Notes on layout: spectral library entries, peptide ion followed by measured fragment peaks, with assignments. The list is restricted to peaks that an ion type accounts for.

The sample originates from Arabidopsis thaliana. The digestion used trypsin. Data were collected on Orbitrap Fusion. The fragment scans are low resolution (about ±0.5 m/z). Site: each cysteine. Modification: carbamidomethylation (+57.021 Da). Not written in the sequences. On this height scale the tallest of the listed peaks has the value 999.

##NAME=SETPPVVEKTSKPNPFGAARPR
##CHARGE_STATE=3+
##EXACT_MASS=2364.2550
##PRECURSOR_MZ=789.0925
# mass/charge I(rel) Annotation
120.20 70 imm(F)
175.12 99 y1
199.19 65 b2-H2O
217.21 134 b2
272.22 93 y2
415.16 106 b4
482.29 288 y4-NH3
531.37 83 b15+++
627.38 151 y6
691.19 999 b13++
757.37 144 y7-NH3
774.42 166 y7
828.37 334 y15++
871.50 234 y8
927.52 153 y17++
1283.73 91 b12
1284.80 76 b12 isotope
Reliability: 98%